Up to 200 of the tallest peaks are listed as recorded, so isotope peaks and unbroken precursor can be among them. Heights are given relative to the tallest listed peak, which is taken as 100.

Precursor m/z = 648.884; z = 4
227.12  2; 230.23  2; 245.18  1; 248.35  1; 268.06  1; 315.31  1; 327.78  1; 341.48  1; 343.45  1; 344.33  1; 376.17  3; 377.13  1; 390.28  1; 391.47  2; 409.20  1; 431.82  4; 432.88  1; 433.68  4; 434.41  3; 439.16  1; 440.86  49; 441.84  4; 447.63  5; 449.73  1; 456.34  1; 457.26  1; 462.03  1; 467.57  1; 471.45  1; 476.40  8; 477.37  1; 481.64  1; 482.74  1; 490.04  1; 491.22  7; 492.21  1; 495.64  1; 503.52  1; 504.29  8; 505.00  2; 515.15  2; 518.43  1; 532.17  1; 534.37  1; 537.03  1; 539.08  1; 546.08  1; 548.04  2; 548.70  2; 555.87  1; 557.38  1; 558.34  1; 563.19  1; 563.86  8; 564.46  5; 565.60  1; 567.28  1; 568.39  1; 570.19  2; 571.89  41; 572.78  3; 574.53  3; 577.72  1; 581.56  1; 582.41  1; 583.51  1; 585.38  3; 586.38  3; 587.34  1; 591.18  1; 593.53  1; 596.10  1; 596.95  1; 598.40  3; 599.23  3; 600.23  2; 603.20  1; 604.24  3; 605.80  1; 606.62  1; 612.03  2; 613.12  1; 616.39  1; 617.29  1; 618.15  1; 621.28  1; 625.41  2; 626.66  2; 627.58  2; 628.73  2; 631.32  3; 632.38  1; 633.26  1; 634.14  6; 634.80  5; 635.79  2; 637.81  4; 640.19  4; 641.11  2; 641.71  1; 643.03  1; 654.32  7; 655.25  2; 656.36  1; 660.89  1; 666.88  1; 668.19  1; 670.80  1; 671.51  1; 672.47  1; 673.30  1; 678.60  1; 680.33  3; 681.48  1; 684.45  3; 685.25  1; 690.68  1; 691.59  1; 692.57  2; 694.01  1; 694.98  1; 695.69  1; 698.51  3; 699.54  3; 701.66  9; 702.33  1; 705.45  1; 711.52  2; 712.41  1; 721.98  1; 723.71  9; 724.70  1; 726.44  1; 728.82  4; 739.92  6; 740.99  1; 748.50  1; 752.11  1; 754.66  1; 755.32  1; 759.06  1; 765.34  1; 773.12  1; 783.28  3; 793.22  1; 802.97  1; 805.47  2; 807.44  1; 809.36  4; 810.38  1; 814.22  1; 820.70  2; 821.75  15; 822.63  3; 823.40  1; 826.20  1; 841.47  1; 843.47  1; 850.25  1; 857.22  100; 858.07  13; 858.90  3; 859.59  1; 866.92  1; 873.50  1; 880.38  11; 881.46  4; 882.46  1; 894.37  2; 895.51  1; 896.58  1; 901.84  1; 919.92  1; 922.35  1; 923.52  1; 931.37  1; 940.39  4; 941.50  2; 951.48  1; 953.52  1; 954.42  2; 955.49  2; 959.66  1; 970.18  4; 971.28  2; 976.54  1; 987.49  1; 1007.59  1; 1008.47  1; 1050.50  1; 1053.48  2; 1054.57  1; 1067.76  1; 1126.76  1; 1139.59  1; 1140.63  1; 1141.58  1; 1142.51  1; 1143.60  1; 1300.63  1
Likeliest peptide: [+229.1629]-K[+229.1629]FAREEIIPVAPEYDK[+229.1629]
Estimated confidence: 99%
Molecular formula: C112[13C]12H197N24[15N]3O32; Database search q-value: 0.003; Species: Mus musculus
Peak identities: 376.17: y1, 491.22: y2, 654.32: y3, 783.28: y4, 880.38: y5, 440.86: y5^2+, 574.53: y8^2+, 894.37: y13^2+, 723.71: b8^2+, 821.75: b10^2+, 857.22: b11^2+, 571.89: b11^3+, 970.18: b13^2+, 701.66: b14^3+, 492.21: y2 iso1, 655.25: y3 iso1, 881.46: y5 iso1

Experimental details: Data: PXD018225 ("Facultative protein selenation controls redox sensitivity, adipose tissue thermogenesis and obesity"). Species: Mus musculus. The protease here was trypsin. Fragmentation: CID; instrument: LTQ Orbitrap Velos. MS2 resolution: low (0.5 m/z tolerance).